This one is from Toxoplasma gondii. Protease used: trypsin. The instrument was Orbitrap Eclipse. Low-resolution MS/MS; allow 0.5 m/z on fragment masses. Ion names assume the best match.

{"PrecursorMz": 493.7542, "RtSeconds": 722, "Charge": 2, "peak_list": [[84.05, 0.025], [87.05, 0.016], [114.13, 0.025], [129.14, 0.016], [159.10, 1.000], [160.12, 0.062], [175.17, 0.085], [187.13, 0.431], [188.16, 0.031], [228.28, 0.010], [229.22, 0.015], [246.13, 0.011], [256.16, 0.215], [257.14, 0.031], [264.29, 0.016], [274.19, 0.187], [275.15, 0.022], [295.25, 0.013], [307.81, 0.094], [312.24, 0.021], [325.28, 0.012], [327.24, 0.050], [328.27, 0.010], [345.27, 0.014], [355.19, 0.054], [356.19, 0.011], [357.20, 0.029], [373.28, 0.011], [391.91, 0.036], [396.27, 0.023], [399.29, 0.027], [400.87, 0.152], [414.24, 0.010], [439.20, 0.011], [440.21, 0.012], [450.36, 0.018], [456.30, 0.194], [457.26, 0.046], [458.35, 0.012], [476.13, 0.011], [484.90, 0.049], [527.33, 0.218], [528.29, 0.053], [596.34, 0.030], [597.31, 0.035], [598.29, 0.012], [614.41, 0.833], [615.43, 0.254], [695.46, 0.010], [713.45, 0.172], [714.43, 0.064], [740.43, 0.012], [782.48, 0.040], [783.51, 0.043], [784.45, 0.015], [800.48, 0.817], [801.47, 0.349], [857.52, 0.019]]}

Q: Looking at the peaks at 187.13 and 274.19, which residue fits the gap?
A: With a residue mass of 87.03, serine (S) matches the gap of 87.06.

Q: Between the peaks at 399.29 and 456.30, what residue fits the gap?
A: Measured gap 57.01 versus residue mass 57.02: a match to glycine (G).

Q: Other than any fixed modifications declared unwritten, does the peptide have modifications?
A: No reportable modification.

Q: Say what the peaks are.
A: 175.17 = y(1)+ | 312.24 = y(2)+ | 399.29 = y(3)+ | 456.30 = y(4)+ | 527.33 = y(5)+ | 614.41 = y(6)+ | 307.81 = y(6)++ | 713.45 = y(7)+ | 357.20 = y(7)++ | 800.48 = y(8)+ | 400.87 = y(8)++ | 187.13 = b(2)+ | 274.19 = b(3)+ | 596.34 = y(6)-H2O+ | 597.31 = y(6)-NH3+ | 782.48 = y(8)-H2O+ | 783.51 = y(8)-NH3+ | 256.16 = b(3)-H2O+ | 355.19 = b(4)-H2O+ | 159.10 = a(2)+ | 484.90 = p-H2O++ | 356.19 = b(4)-H2O+ M+1 | 457.26 = y(4)+ M+1 | 528.29 = y(5)+ M+1 | 598.29 = y(6)-NH3+ M+1 | 615.43 = y(6)+ M+1 | 714.43 = y(7)+ M+1 | 801.47 = y(8)+ M+1

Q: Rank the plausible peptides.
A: SVSVSAGSHR
Confidence in the match: very high
Lower-ranked matches: nothing close